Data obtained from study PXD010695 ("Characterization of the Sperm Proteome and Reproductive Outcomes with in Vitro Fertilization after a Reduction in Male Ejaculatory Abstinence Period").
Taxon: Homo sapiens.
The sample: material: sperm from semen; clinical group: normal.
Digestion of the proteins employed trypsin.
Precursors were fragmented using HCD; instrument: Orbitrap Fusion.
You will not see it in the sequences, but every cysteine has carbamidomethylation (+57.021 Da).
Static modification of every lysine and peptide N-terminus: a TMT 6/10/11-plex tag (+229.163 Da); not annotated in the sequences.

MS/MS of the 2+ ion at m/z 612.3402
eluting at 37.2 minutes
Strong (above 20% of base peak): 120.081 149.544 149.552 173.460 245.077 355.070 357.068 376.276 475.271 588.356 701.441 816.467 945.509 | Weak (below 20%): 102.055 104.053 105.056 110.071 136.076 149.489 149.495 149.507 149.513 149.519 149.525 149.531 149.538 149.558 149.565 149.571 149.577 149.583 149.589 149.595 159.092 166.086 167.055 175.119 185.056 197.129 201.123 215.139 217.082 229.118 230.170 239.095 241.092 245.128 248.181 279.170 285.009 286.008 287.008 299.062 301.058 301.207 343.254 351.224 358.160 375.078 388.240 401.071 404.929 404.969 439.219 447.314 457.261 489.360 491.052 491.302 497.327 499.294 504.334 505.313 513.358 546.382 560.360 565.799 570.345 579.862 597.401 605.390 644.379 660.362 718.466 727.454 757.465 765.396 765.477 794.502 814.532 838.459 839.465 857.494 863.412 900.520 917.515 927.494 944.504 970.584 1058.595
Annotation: 102.055 [imm(E)], 120.081 [imm(F)], 166.086 [y1], 230.170 [tag ion], 279.170 [y2], 301.207 [b1], 358.160 [internal IDE], 388.240 [b2], 457.261 [b3-H2O], 475.271 [b3], 560.360 [a4], 570.345 [b4-H2O], 588.356 [b4], 701.441 [b5], 816.467 [b6], 917.515 [a7], 927.494 [b7-H2O], 945.509 [b7], 1058.595 [b8]
Hits:
1) ASSIIDELF (99%)
Molecular formula: C53[13C]4H91N10[15N]O18 | Precursor error: +0.8 ppm | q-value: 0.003 | From protein: Clusterin (CLU, P10909) | Residues: 183-191 | Measured neutral mass: 1222.666 Da | Cleavage: one end was not made by the enzyme | Residues whose order the peaks leave open: none